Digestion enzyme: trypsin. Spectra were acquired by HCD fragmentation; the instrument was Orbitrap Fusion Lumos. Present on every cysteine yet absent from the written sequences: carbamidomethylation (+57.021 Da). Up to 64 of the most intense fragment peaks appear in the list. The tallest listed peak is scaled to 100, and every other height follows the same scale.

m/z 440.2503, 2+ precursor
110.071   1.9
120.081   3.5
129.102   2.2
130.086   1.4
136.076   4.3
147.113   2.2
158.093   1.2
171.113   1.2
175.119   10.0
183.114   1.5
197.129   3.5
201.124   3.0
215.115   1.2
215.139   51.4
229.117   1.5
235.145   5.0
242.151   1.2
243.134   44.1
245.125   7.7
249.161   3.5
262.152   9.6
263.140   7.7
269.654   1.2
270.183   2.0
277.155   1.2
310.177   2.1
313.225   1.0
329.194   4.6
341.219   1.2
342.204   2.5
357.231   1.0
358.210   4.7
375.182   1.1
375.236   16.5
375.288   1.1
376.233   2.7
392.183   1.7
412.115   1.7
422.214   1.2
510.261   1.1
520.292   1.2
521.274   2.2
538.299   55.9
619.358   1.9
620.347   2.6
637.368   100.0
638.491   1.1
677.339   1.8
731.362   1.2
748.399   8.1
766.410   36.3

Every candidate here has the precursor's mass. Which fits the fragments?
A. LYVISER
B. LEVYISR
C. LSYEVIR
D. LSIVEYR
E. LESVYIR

Choice B (LEVYISR).

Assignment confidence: 99%
What each peak is:
637.368 → y5
538.299 → y4
215.139 → a2
243.134 → b2
766.410 → y6
375.236 → y3
175.119 → y1
262.152 → y2
748.399 → y6-H2O
263.140 → internal-VY
245.125 → y2-NH3
235.145 → internal-VY-CO
358.210 → y3-NH3
136.076 → immonium Y
249.161 → internal-YI-CO
201.124 → internal-IS
620.347 → y5-NH3
342.204 → b3
521.274 → y4-NH3
619.358 → y5-H2O
392.183 → internal-EVY
229.117 → internal-EV
183.114 → internal-IS-H2O
520.292 → y4-H2O
277.155 → internal-YI
269.654 → y4++
158.093 → y1-NH3